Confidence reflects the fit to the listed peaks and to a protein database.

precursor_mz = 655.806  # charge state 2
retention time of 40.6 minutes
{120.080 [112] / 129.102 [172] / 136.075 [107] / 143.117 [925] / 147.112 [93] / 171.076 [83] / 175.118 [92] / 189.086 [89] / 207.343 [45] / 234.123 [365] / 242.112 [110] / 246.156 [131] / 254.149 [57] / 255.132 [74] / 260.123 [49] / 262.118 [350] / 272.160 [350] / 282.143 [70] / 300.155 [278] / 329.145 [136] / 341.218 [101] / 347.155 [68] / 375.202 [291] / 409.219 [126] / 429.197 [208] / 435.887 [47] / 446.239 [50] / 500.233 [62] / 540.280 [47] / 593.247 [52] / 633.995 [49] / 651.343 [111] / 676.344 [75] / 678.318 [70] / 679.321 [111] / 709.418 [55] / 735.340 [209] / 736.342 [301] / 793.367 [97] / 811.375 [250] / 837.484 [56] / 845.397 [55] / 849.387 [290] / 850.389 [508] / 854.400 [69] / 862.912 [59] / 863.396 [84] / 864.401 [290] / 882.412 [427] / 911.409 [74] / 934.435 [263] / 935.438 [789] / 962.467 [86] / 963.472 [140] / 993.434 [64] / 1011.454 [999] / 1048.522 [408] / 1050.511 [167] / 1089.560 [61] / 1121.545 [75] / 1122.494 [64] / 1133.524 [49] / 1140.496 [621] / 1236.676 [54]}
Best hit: [Carbamidomethyl]-IEEAC[Carbamidomethyl]EIYAR (80%)
Explained peaks:
  175.118 y1
  246.156 y2
  409.219 y3
  651.343 y5
  811.375 y6
  882.412 y7
  1011.454 y8
  1140.496 y9
  300.155 b2
  429.197 b3
  500.233 b4
  793.367 y6-H2O
  864.401 y7-H2O
  1122.494 y9-H2O
  282.143 b2-H2O
  143.117 a1
  272.160 a2
  136.075 immonium Y

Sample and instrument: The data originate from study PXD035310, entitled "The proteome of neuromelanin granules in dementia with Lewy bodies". Material from Homo sapiens was analysed. Protein cleavage by trypsin. How were the spectra acquired? On Orbitrap Fusion Lumos, using HCD.